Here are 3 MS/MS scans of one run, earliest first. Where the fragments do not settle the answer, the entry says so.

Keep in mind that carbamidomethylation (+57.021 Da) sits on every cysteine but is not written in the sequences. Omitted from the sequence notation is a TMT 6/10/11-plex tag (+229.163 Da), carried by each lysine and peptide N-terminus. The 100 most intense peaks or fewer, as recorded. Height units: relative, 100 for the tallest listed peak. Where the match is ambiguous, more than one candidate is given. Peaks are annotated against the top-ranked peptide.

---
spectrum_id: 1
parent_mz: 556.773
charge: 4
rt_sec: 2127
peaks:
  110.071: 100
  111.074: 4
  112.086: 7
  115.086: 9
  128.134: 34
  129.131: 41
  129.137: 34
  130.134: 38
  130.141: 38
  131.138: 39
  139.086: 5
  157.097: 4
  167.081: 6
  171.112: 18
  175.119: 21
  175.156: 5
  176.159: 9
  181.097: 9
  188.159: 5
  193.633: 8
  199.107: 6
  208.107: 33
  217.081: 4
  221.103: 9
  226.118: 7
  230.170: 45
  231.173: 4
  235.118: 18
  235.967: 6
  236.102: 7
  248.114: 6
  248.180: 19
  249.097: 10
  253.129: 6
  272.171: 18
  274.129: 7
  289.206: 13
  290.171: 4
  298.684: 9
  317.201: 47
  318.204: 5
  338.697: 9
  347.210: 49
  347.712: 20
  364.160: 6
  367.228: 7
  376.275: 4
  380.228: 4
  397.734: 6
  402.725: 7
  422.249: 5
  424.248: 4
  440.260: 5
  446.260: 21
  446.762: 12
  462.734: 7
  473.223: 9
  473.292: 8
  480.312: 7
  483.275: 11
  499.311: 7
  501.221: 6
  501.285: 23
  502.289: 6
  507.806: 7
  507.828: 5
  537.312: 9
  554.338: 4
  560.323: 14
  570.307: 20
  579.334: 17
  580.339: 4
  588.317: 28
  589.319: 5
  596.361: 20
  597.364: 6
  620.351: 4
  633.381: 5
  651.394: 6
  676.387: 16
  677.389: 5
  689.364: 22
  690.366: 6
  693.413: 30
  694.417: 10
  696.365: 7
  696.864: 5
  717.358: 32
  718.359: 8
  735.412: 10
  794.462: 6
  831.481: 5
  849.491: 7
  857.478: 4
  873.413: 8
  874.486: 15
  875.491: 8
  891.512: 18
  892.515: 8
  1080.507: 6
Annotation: 110.07: imm H, 347.21: y6^2, 317.20: b1, 230.17: tag ion, 129.13: tag reporter, 131.14: tag reporter, 130.14: tag reporter, 130.13: tag reporter, 128.13: tag reporter, 129.14: tag reporter, 717.36: b5, 693.41: y6, 588.32: b4, 501.29: b3, 689.36: a5, 446.26: y8^2, 175.12: y1, 570.31: b4-18, 347.71: y6^2+i, 596.36: y5, 235.12: int(HP), 891.51: y8, 171.11: int(PT-28), 272.17: y2, 579.33: y5-17, 676.39: y6-17, 874.49: y8-17, 560.32: a4, 289.21: a1, 446.76: y8^2+i, 483.28: b3-18, 694.42: y6+i, 298.68: y5^2, 181.10: int(PT-18), 338.70: y6-17^2, 473.29: a3, 718.36: b5+i, 892.52: y8+i, 873.41: b7-98, 875.49: y8-17+i, 499.31: y4, 112.09: imm R-17, 226.12: int(PQ), 690.37: a5+i, 597.36: y5+i, 199.11: int(PT), 502.29: b3+i, 397.73: y7^2, 794.46: y7, 677.39: y6-17+i, 422.25: int(PPAR), 589.32: b4+i, 318.20: b1+i, 290.17: y5-17^2, 217.08: int(SE), 231.17: tag ion+i, 620.35: int(PTPPAR), 580.34: y5-17+i, 111.07: imm H+i
Possible peptides:
- SPSSESS[Phospho]PQHPTPPARPR (75%)
- SPSSES[Phospho]SPQHPTPPARPR (20%)
The peaks do not settle the modification site.

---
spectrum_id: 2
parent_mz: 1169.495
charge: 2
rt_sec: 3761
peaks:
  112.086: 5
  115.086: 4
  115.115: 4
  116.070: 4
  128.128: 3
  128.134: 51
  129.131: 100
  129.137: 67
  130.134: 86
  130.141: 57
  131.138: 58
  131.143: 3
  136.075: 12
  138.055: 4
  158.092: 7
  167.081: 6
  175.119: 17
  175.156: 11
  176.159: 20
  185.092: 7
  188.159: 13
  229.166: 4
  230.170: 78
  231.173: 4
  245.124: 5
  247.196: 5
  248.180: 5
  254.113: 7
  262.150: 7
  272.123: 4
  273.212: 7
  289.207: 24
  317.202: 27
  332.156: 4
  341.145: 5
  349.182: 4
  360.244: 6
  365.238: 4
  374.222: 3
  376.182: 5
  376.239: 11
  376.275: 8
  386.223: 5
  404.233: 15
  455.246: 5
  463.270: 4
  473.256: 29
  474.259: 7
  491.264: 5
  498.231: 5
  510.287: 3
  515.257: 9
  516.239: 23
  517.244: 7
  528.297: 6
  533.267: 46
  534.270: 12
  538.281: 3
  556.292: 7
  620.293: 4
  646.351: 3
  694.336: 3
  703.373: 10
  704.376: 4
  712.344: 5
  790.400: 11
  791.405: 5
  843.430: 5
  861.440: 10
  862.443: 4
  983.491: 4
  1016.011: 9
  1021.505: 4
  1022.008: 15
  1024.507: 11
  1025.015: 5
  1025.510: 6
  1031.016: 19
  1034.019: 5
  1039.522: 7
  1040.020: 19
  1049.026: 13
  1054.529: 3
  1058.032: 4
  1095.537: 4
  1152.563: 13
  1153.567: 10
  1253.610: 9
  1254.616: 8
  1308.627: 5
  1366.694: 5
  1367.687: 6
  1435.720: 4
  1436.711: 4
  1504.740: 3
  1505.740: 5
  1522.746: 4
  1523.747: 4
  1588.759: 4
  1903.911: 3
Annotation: 129.13: tag reporter, 130.13: tag reporter, 230.17: tag ion, 129.14: tag reporter, 131.14: tag reporter, 130.14: tag reporter, 128.13: tag reporter, 533.27: y5, 473.26: b3-98, 317.20: b1, 289.21: a1, 516.24: y5-17, 175.12: y1, 404.23: b2, 1152.56: y12, 136.08: imm Y, 534.27: y5+i, 1024.51: y10, 790.40: y8, 376.24: a2, 703.37: y7, 861.44: y9, 1153.57: y12+i, 1253.61: y13, 515.26: y5-18, 1254.62: y13+i, 262.15: y2, 185.09: int(PS), 254.11: int(PSS-18), 158.09: y1-17, 474.26: b3-98+i, 517.24: y5-17+i, 167.08: int(PS-18), 1367.69: y14+i, 1025.51: y10+i, 1366.69: y14, 386.22: b2-18, 843.43: y9-18, 791.41: y8+i, 112.09: imm R-17, 245.12: y2-17, 272.12: int(PSS), 231.17: tag ion+i, 349.18: y3, 862.44: y9+i, 1523.75: y16-98+i, 332.16: y3-17, 704.38: y7+i, 1095.54: y11, 1522.75: y16-98, 620.29: b4-98, 1435.72: y15-98, 646.35: y6, 128.13: tag reporter, 131.14: tag reporter
Possible peptides:
- SSS[Phospho]M[Oxidation]SS[Phospho]LTGAYASGIPSSSR (60%)
- SSSM[Oxidation]S[Phospho]S[Phospho]LTGAYASGIPSSSR (30%)
The peaks do not settle the modification site.

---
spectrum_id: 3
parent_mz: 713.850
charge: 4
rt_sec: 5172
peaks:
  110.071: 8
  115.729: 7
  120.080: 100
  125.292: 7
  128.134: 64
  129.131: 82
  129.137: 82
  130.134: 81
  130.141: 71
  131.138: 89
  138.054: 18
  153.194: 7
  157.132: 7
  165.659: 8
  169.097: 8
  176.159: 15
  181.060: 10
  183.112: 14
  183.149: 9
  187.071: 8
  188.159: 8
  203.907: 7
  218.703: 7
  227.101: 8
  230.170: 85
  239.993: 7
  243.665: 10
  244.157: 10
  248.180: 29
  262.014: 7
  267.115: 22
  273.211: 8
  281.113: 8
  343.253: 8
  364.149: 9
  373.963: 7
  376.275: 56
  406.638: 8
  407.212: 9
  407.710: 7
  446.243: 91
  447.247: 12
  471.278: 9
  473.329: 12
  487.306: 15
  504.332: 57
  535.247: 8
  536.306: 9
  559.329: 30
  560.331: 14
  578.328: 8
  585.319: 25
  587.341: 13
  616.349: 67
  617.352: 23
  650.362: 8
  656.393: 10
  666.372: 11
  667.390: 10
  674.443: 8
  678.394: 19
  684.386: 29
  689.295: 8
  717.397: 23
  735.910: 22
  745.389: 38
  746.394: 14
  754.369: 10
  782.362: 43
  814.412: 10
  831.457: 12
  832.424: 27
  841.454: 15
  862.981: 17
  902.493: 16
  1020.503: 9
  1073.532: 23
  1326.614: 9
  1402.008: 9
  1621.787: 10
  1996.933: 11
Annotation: 446.24: b2, 131.14: tag reporter, 230.17: tag ion, 129.13: tag reporter, 129.14: tag reporter, 130.13: tag reporter, 130.14: tag reporter, 616.35: b4, 128.13: tag reporter, 504.33: y2, 376.28: y1, 745.39: b5, 559.33: b3, 832.42: b6, 1073.53: b9-98, 617.35: b4+i, 717.40: a5, 735.91: y11-98^2, 678.39: y10-98^2, 487.31: y2-17, 746.39: b5+i, 560.33: b3+i, 587.34: y8^2, 447.25: b2+i, 814.41: b6-18, 244.16: y2-17^2, 674.44: y4
Possible peptides:
- TDLGESTAS[Phospho]LDS[Phospho]IVRDEGIQK (70%)
- TDLGEST[Phospho]ASLDS[Phospho]IVRDEGIQK (25%)
The peaks do not settle the modification site.

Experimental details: Taxonomy: Homo sapiens. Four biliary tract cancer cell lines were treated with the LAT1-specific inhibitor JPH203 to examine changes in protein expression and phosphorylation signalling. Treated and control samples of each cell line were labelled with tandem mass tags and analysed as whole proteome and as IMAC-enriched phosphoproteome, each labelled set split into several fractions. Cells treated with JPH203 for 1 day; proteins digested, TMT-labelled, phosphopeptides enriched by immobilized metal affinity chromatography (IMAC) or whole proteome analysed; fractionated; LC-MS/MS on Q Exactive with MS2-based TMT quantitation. Sample conditions: strain: KKU-100; material: biliary tract cancer cells; extract: IMAC phosphopeptide enrichment. Digestion of the proteins employed trypsin. The instrument in this experiment was Q Exactive.